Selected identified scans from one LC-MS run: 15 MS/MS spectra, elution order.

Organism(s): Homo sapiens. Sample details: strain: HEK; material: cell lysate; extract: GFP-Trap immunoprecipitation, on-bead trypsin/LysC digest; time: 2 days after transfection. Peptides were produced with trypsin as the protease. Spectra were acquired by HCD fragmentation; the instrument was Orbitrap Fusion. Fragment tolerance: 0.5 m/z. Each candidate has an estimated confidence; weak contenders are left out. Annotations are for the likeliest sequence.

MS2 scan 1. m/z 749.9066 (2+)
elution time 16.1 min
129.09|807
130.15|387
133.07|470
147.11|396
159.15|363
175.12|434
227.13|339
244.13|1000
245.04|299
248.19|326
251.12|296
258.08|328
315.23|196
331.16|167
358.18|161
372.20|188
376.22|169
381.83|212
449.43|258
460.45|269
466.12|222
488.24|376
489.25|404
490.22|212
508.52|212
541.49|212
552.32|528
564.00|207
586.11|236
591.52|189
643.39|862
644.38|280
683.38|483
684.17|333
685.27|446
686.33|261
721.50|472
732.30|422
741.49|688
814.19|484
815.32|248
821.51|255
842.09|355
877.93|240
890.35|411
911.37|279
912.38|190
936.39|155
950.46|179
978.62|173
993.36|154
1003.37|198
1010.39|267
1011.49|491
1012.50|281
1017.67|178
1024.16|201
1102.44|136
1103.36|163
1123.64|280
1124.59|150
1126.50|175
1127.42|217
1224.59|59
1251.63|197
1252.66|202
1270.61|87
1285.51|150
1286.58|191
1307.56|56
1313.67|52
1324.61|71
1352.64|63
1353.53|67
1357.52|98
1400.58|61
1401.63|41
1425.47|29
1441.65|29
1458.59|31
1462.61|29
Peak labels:
129.09	y1-H2O
147.11	y1
248.19	y2
358.18	y3-H2O
376.22	y3
488.24	b4
489.25	y4
564.00	y10^2
685.27	y6
686.33	y6 isotope
814.19	b7
815.32	b7 isotope
911.37	b8
912.38	b8 isotope
993.36	b9-NH3
1010.39	b9
1011.49	y9
1012.50	y9 isotope
1123.64	b10
1124.59	b10 isotope
1126.50	y10
1251.63	b11
1324.61	a12
1352.64	b12
1353.53	b12 isotope
Top hit: ICRDPQTPVLQTK
Match confidence: 0.90
Protein: Targeting protein for Xklp2 (TPX2, Q9ULW0)
Protein's organism: Homo sapiens

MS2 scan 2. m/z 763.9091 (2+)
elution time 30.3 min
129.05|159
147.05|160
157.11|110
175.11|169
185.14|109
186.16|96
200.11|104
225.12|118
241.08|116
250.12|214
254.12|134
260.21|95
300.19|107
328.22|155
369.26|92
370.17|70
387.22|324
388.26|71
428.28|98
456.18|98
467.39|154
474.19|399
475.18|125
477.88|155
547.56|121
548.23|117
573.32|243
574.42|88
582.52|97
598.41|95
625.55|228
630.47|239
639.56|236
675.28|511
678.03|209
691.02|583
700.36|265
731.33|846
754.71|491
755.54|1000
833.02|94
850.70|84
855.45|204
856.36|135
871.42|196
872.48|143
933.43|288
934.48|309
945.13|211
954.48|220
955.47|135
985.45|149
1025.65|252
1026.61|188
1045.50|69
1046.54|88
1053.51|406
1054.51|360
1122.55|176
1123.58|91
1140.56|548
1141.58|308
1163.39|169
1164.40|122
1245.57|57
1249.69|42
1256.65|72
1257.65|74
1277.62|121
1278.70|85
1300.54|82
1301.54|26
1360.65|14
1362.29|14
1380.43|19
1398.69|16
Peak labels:
129.05	y1-H2O
147.05	y1
250.12	y2
254.12	b2-NH3
387.22	y3
388.26	y3 isotope
428.28	b7^2
456.18	y4-H2O or y8-H2O^2
474.19	y4
475.18	y4 isotope
477.88	b8^2
573.32	y5
574.42	y5 isotope
598.41	b5
639.56	b11^2
691.02	b12^2
754.71	parent-H2O^2
855.45	b7
856.36	b7 isotope
954.48	b8
955.47	b8 isotope
1053.51	b9
1122.55	b10-H2O
1140.56	b10
1141.58	b10 isotope
1249.69	a11
1256.65	y11
1277.62	b11
1278.70	b11 isotope
Top hit: NRITLQEVVSHCK
Match confidence: 0.90
Protein: Ras GTPase-activating-like protein IQGAP3 (IQGAP3, Q86VI3)
Protein's organism: Homo sapiens

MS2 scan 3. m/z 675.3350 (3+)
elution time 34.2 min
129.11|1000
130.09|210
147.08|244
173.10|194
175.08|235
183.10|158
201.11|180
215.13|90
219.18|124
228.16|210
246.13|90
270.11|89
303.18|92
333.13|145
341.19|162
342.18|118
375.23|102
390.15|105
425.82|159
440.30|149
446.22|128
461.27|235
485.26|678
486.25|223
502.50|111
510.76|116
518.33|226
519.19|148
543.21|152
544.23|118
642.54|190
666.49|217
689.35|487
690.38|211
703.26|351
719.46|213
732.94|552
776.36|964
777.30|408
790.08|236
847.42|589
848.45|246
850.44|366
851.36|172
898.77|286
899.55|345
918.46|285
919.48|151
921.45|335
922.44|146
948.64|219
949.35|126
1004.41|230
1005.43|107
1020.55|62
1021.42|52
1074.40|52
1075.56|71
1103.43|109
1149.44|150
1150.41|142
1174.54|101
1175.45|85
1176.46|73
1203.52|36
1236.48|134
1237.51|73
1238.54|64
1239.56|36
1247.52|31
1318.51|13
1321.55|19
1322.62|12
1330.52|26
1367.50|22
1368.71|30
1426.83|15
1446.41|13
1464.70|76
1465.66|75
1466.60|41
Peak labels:
129.11	y1-H2O
147.08	y1
201.11	y2-NH3
228.16	b2
375.23	b3
425.82	y8^2
446.22	b4
461.27	y4 or y9^2
510.76	y10^2
518.33	y5
543.21	b10-H2O^2 or b5-NH3
703.26	y7
732.94	y14^2
790.08	y15^2
850.44	y8
851.36	y8 isotope
898.77	y17^2
921.45	y9
922.44	y9 isotope
948.64	y18^2
1004.41	b9
1005.43	b9 isotope
1020.55	y10
1103.43	b10
1174.54	b11
1175.45	b11 isotope
1321.55	b12
1322.62	b12 isotope
1367.50	y13
1464.70	y14
1465.66	y14 isotope
Top hit: KVFANPEDCVAFGKGENAK
Match confidence: 0.90
Protein: Microsomal glutathione S-transferase 1 (MGST1, P10620)
Protein's organism: Homo sapiens

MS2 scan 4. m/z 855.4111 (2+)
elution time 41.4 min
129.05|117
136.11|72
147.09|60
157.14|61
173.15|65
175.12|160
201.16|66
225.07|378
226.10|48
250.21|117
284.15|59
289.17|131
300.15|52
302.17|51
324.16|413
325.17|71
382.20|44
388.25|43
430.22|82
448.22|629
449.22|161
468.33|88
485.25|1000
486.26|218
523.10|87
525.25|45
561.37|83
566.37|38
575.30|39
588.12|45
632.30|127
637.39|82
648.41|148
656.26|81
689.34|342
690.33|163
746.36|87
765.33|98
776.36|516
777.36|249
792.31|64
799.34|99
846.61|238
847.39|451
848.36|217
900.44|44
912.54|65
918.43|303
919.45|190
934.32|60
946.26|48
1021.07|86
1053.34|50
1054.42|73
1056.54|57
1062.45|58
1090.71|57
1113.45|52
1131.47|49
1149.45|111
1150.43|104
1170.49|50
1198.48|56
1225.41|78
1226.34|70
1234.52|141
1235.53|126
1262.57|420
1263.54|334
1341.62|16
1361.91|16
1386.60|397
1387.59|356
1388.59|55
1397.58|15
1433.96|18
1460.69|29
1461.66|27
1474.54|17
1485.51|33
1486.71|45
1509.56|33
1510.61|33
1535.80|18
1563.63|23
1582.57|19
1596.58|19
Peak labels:
129.05	a2 or y1-H2O
136.11	Y immonium
147.09	y1
157.14	b2
250.21	y2
430.22	y4-H2O
448.22	y4
449.22	y4 isotope
561.37	y5
648.41	y6
656.26	b6
846.61	parent-H2O^2
847.39	parent-NH3^2
1054.42	y9
1062.45	b9
1131.47	b10-H2O
1149.45	b10
1234.52	a11
1262.57	b11
1263.54	b11 isotope
1341.62	b12-H2O
1460.69	b13
1461.66	b13 isotope
1563.63	b14
Top hit: GVDRIDENYSLPTCK
Match confidence: 0.90
Protein: SEC23-interacting protein (SEC23IP, Q9Y6Y8)
Protein's organism: Homo sapiens

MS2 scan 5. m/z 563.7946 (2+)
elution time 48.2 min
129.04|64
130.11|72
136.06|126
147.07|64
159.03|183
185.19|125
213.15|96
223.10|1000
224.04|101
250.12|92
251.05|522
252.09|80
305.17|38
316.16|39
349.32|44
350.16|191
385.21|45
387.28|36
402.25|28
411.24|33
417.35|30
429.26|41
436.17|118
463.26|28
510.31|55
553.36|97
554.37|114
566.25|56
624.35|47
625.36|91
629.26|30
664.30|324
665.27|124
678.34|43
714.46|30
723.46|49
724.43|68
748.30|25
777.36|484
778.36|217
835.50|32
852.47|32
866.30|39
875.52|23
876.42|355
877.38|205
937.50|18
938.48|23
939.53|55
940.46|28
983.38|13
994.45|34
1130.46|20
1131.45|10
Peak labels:
129.04	y1-H2O
130.11	y1-NH3
136.06	Y immonium
147.07	y1
223.10	a2
250.12	y2
251.05	b2
350.16	b3
436.17	y4
463.26	b4
664.30	y6
665.27	y6 isotope
777.36	y7
778.36	b7
876.42	y8
Top hit: SYVLVESVCK
Match confidence: 0.90
Protein: Midasin (MDN1, Q9NU22)
Protein's organism: Homo sapiens

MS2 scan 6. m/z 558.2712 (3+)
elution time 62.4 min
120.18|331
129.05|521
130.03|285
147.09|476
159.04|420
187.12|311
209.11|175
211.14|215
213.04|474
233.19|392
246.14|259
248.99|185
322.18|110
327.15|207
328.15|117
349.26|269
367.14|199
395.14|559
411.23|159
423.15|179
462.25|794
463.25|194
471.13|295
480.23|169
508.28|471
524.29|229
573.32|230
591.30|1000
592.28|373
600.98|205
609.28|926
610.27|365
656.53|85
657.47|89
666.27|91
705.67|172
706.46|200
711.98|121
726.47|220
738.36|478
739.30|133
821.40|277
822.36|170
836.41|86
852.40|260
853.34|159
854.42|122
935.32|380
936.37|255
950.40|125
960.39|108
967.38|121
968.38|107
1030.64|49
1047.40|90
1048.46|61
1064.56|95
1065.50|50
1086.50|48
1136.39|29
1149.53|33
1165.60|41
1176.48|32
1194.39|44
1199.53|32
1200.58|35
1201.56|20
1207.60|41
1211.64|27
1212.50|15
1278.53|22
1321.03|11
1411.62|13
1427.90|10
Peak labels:
120.18	F immonium
129.05	y1-H2O
147.09	y1
159.04	a2
187.12	b2
246.14	y2
349.26	y3
367.14	a4
395.14	b4
411.23	b8^2
462.25	y4
463.25	y4 isotope
480.23	a5
508.28	b5
573.32	y5-H2O
591.30	y5
592.28	y5 isotope
609.28	b6
610.27	b6 isotope
706.46	b7
738.36	y6
739.30	y6 isotope
821.40	b8
822.36	b8 isotope
852.40	y7
853.34	y7 isotope
935.32	b9
936.37	b9 isotope
950.40	y8-NH3
967.38	y8
1064.56	y9
1065.50	y9 isotope
1165.60	y10
1194.39	b11-NH3
1211.64	b11
1212.50	b11 isotope
1278.53	y11
Top hit: DAAHITPDNFELCVK
Match confidence: 0.90
Protein: Golgi-specific brefeldin A-resistance guanine nucleotide exchange factor 1 (GBF1, Q92538)
Protein's organism: Homo sapiens

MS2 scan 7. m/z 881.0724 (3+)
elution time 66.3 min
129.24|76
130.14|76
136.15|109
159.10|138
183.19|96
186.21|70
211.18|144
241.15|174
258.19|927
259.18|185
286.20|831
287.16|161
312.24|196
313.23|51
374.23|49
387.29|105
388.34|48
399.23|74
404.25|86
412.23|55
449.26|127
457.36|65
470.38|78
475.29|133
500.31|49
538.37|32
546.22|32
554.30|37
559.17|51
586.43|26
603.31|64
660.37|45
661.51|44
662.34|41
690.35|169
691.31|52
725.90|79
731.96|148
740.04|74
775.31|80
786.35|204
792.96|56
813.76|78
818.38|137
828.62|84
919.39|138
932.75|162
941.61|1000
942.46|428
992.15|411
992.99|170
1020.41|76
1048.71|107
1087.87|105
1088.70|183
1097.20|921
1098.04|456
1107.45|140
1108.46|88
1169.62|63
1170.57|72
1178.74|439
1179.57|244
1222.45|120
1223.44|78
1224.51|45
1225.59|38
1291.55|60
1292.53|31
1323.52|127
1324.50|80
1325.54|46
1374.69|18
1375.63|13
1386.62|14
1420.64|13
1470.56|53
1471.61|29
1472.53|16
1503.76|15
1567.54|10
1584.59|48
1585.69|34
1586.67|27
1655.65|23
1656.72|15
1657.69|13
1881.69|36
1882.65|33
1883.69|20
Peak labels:
136.15	Y immonium
159.10	W immonium
258.19	a2
286.20	b2
399.23	y3
449.26	b3
500.31	y4
546.22	b4
554.30	y10^2
603.31	y5
690.35	y6
691.31	y6 isotope
731.96	y20^3
786.35	y21^3
792.96	y14^2
818.38	y7
828.62	y15^2
919.39	y8
941.61	y17^2
992.15	y18^2
1020.41	y9
1048.71	y19^2
1097.20	y20^2
1107.45	y10
1108.46	y10 isotope
1169.62	y21-H2O^2
1178.74	y21^2
1222.45	y11
1223.44	y11 isotope
1323.52	y12
1324.50	y12 isotope
1470.56	y13
1471.61	y13 isotope
1584.59	y14
1585.69	y14 isotope
1655.65	y15
1656.72	y15 isotope
1881.69	y17
1882.65	y17 isotope
Top hit: WVYPLTPEANFTDSTTQSCTHSR
Match confidence: 0.90
Protein: Translation initiation factor eIF2B subunit epsilon (EIF2B5, Q13144)
Protein's organism: Homo sapiens

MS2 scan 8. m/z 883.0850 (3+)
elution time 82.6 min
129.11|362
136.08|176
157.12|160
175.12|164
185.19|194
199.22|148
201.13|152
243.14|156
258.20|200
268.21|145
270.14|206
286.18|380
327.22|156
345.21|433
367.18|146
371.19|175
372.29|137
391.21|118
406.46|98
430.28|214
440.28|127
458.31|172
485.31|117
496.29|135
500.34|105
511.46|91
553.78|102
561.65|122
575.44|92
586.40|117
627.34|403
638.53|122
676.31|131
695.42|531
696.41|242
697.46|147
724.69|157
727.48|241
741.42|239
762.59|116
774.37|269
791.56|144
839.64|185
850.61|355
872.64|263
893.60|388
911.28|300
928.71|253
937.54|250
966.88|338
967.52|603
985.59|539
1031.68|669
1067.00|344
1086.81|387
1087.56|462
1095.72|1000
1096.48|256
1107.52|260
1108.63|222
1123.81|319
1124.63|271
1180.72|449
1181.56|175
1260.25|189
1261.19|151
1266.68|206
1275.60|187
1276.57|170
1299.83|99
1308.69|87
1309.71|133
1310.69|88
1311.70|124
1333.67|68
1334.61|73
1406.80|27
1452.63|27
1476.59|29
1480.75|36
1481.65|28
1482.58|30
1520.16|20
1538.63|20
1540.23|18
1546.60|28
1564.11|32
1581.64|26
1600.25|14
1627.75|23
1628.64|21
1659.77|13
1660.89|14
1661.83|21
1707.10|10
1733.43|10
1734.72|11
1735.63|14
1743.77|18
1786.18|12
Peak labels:
157.12	y1-H2O or b2-H2O
175.12	y1 or b2
270.14	b3-H2O
327.22	b4-H2O
345.21	b4
430.28	a5
440.28	b5-H2O
458.31	b5
586.40	b6
627.34	y6
727.48	b14^2
774.37	y7
893.60	y17^2
937.54	b18^2
966.88	y18^2
1031.68	y19^2
1095.72	y20^2
1107.52	y10
1108.63	y10 isotope
1180.72	y22^2
1627.75	y15
1628.64	y15 isotope
Top hit: SSLGIQEFSACMQASPVHFPNGSPR
Match confidence: 0.90
Protein: Dedicator of cytokinesis protein 4 (DOCK4, Q8N1I0)
Protein's organism: Homo sapiens

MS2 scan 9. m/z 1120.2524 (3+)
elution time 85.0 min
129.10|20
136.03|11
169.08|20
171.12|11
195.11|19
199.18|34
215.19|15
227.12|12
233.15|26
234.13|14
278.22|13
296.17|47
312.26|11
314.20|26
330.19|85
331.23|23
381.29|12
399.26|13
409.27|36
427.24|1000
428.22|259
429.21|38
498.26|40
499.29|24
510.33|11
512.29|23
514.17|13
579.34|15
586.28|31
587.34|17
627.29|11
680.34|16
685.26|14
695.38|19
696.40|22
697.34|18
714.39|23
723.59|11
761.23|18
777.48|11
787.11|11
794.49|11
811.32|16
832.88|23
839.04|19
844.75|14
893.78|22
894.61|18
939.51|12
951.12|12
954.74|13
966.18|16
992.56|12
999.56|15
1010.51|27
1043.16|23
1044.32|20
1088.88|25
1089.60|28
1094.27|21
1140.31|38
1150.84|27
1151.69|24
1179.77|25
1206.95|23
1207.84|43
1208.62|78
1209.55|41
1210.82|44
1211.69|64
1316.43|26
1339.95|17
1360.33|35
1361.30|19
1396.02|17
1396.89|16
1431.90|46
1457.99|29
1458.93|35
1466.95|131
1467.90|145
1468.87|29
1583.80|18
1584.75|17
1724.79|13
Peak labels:
233.15	y2
330.19	y3
409.27	y4-H2O
427.24	y4
428.22	y4 isotope
498.26	y5
512.29	b5
696.40	b7
1010.51	b10
1089.60	b11-H2O
1094.27	b23^2
1150.84	b24^2
1208.62	b12
1209.55	b12 isotope
1210.82	y25^2
1466.95	b30^2
Top hit: VDSPLPSDKAPTPPGKGAAPESSLITFEAAPPTL
Match confidence: 0.99
Mods: none
Monoisotopic mass: 3357.7344 Da
Explained intensity: 55%
Cleavages seen: 11 of 33
Protein: Transmembrane protein 115 (TMEM115, Q12893)
Protein's organism: Homo sapiens

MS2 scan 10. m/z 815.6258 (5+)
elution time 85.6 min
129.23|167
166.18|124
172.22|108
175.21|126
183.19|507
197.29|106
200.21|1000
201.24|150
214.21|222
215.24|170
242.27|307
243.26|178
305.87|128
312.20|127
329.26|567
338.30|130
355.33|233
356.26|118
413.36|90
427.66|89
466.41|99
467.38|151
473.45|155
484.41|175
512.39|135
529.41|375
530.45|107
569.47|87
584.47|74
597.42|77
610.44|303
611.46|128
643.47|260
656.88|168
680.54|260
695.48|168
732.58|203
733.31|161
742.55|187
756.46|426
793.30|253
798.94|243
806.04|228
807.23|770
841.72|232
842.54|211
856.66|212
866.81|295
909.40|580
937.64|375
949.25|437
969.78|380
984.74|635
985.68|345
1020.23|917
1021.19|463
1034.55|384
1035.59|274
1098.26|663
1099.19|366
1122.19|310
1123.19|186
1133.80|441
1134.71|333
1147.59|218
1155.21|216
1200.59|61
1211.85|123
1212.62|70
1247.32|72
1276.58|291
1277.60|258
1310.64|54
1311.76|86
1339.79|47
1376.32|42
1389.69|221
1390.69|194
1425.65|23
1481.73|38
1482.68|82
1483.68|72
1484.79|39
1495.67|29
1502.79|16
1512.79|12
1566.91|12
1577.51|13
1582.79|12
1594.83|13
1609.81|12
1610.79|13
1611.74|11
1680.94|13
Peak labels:
172.22	a2
175.21	y1
183.19	b2-NH3
200.21	b2
305.87	y5^2
312.20	b3-NH3
329.26	b3
473.45	y4
584.47	a6
610.44	y5
611.46	y5 isotope
680.54	y19^3
732.58	y21^3
756.46	y22^3
798.94	y23^3
806.04	y14^2
856.66	y15^2
949.25	y17^2
984.74	y18^2
1020.23	y19^2
1098.26	y21^2
1122.19	y31^3
1133.80	y22^2
1155.21	y32^3
1211.85	y34^3
1247.32	y24^2
1310.64	y11
1311.76	y25^2
1376.32	y26^2
1425.65	y12
1482.68	y13
1483.68	y13 isotope
1495.67	y28-H2O^2
1680.94	b15
Top hit: AQELGLVELLEKEEVQAGVAAANTKGDQEQAMLHAVQR
Match confidence: 0.99
Mods: none
Monoisotopic mass: 4073.0852 Da
Explained intensity: 45%
Cleavages seen: 22 of 37
Protein: Ras GTPase-activating-like protein IQGAP3 (IQGAP3, Q86VI3)
Protein's organism: Homo sapiens

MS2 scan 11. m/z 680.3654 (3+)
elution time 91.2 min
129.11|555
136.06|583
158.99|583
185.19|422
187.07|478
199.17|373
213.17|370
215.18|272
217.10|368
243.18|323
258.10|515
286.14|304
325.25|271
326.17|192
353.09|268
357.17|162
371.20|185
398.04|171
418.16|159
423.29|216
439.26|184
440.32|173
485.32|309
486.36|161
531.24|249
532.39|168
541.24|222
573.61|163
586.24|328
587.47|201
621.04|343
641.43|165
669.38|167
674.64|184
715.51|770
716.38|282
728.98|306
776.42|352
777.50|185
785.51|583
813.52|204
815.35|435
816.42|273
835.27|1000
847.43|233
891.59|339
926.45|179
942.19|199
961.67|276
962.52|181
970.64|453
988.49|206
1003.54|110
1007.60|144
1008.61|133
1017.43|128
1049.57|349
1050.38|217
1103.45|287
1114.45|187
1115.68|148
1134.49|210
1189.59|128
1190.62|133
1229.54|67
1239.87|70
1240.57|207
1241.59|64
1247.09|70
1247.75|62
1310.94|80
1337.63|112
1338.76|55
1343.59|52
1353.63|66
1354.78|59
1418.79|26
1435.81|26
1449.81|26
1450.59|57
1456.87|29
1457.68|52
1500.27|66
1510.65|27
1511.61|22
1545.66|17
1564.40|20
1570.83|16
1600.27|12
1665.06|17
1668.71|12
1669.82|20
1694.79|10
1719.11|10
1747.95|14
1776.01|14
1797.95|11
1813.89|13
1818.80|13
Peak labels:
129.11	a2 or y1-H2O
258.10	b3
353.09	b4-H2O
371.20	b4
418.16	y4
531.24	y5
621.04	y12^2
674.64	parent-H2O^3
715.51	y7
716.38	y7 isotope
728.98	y14^2
785.51	y15^2
813.52	y8-NH3
835.27	y16^2
891.59	y17^2
942.19	y18^2
961.67	y19-H2O^2
970.64	y19^2
988.49	y10
1103.45	y11
1240.57	y12
1241.59	y12 isotope
1353.63	y13
1354.78	y13 isotope
1456.87	y14
1668.71	y16
Top hit: VGTLVLCLHDSADALLEAAK
Match confidence: 0.90
Protein: Ceramide synthase 6 (CERS6, Q6ZMG9)
Protein's organism: Homo sapiens

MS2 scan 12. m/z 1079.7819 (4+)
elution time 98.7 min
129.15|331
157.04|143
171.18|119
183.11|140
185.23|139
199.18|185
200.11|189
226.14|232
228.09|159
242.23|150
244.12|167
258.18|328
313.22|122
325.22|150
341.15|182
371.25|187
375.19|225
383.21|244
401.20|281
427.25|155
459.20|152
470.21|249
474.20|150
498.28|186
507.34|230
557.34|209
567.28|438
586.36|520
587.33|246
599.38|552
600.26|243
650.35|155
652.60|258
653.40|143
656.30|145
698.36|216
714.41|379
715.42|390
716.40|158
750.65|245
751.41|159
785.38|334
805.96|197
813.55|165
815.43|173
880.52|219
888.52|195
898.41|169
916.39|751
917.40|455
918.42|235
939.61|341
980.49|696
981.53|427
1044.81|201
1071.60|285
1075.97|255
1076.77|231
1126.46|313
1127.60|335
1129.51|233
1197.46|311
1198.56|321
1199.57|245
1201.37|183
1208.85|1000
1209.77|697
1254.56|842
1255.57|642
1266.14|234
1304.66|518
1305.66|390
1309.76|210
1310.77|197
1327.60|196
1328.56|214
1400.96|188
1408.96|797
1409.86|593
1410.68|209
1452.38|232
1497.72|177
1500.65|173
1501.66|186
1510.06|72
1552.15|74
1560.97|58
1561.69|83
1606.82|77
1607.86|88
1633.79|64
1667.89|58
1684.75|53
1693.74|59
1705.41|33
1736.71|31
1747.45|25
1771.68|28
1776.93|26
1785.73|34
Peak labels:
129.15	y1-H2O
157.04	a2
171.18	b4^2
242.23	b3
341.15	b4
371.25	y3-NH3
470.21	b5
599.38	y5
600.26	y5 isotope
656.30	b6
785.38	b7
898.41	b8-H2O
916.39	b8
917.40	b8 isotope
939.61	y26^3
980.49	y8
981.53	y8 isotope
1126.46	b10
1197.46	b11
1208.85	y22^2
1266.14	y23^2
1304.66	y11
1305.66	y11 isotope
1309.76	y24^2
1408.96	y26^2
1452.38	y27^2
1497.72	b29-H2O^2
1500.65	b14
1510.06	y28^2
1606.82	y14
1607.86	y14 isotope
1776.93	y16
1785.73	b17
Top hit: SPGVEWEMPLATDSPTSDPTEVVNGISSQPQVPFHPNLQK
Match confidence: 0.90
Mods: none
Monoisotopic mass: 4315.0743 Da
Explained intensity: 40%
Cleavages seen: 19 of 39
Protein: Dynamin-binding protein (DNMBP, Q6XZF7)
Protein's organism: Homo sapiens

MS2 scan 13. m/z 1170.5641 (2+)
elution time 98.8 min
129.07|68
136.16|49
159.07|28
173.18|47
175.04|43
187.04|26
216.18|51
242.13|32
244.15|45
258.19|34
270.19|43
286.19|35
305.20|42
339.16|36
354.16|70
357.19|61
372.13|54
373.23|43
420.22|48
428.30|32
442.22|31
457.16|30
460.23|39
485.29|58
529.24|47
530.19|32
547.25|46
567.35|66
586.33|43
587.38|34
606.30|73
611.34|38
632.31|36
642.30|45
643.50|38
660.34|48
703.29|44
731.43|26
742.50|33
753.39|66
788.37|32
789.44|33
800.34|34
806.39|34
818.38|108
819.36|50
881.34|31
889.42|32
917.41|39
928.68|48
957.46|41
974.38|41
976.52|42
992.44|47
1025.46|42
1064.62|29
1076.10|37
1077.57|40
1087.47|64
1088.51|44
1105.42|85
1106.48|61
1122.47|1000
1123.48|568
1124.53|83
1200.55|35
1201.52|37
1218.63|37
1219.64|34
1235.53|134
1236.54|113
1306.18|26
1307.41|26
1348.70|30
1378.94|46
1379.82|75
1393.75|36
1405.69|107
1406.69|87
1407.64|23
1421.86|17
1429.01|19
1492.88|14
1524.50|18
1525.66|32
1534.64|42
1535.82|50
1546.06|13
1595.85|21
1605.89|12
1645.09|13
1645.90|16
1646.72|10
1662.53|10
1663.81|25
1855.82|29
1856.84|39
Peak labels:
129.07	y1-H2O
159.07	W immonium
175.04	b2
216.18	y2-H2O
270.19	b3-H2O
305.20	y3
357.19	b4-H2O
420.22	y4
460.23	b5-H2O
547.25	b6-H2O
606.30	y5
660.34	b7-H2O
703.29	y13^2
753.39	y6
788.37	b8-H2O
789.44	b8-NH3
806.39	b8
881.34	y7
917.41	b9-H2O
974.38	b10-H2O
992.44	b10
1025.46	y9
1087.47	b11-H2O
1105.42	b11 or y10-NH3
1122.47	y10
1123.48	y10 isotope
1200.55	b12-H2O
1201.52	b12-NH3
1235.53	y11
1236.54	y11 isotope
1348.70	y12
1405.69	y13
1406.69	y13 isotope
1534.64	y14
Top hit: SSLSCSLQEGLIPGSQFWDASK
Match confidence: 0.90
Protein: DNA mismatch repair protein Msh6 (MSH6, P52701)
Protein's organism: Homo sapiens

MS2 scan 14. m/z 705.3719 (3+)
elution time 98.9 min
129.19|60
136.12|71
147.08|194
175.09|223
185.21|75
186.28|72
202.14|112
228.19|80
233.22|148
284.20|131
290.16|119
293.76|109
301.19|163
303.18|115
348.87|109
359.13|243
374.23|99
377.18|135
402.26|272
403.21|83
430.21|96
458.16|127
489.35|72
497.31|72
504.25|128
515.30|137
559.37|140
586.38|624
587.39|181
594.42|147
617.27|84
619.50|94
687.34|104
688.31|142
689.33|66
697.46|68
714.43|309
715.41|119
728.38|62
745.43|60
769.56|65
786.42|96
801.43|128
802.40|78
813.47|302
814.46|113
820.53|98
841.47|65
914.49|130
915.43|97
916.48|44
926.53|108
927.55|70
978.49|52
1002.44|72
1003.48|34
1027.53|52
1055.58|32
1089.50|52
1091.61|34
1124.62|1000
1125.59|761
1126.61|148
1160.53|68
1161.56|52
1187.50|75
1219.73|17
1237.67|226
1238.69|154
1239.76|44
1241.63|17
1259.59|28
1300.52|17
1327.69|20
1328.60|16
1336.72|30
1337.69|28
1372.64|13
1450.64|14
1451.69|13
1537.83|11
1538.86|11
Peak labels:
129.19	y1-H2O
147.08	y1
175.09	b2
284.20	y2
290.16	b3
359.13	b4-H2O
377.18	b4
430.21	b9-H2O^2
458.16	b5-H2O
559.37	y4
619.50	y10^2
688.31	y5
689.33	y5 isotope
801.43	y6
802.40	y6 isotope
914.49	y7
915.43	y7 isotope
1027.53	y8
1124.62	y9
1125.59	y9 isotope
1237.67	y10
1238.69	y10 isotope
1336.72	y11
1337.69	y11 isotope
Top hit: ACDSVTSNVLPLLLEQFHK
Match confidence: 0.90
Protein: MMS19 nucleotide excision repair protein homolog (MMS19, Q96T76)
Protein's organism: Homo sapiens

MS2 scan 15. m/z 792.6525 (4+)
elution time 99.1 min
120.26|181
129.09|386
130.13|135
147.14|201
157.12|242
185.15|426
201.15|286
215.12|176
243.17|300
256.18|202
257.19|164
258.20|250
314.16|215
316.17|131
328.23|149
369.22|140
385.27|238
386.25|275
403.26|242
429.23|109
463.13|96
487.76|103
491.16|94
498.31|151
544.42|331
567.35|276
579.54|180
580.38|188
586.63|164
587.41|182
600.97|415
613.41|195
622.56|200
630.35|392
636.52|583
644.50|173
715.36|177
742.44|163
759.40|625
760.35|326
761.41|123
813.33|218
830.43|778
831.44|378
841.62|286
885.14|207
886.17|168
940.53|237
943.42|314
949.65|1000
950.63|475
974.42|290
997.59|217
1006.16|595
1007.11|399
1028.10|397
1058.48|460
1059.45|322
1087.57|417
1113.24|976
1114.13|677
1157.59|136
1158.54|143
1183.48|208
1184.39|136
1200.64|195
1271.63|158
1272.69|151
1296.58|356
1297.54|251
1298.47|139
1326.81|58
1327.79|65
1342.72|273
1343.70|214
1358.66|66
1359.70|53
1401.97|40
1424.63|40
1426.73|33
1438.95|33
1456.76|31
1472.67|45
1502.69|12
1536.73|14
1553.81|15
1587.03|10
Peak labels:
129.09	y1-H2O
147.14	y1
385.27	y3-H2O
386.25	y3-NH3
403.26	y3
498.31	y4-H2O
579.54	y10^2
613.41	y5-NH3
630.35	y5
742.44	b20^3 or y6-NH3
759.40	y6
760.35	y6 isotope
813.33	b8
830.43	y7
831.44	y7 isotope
841.62	b15^2
885.14	b16^2
940.53	b17-H2O^2
943.42	y8
949.65	b17^2
1006.16	b18^2
1058.48	y9
1059.45	y9 isotope
1113.24	b20^2
1157.59	y10
1183.48	b11
1184.39	b11 isotope
1296.58	b12
1297.54	b12 isotope
1326.81	b24^2
1424.63	b13
1438.95	b26-NH3^2
1536.73	b14-NH3
1553.81	b14
Top hit: TGTLHEACEQLLKEQSELVDLAENIQQK
Match confidence: 0.90
Protein: Conserved oligomeric Golgi complex subunit 3 (COG3, Q96JB2)
Protein's organism: Homo sapiens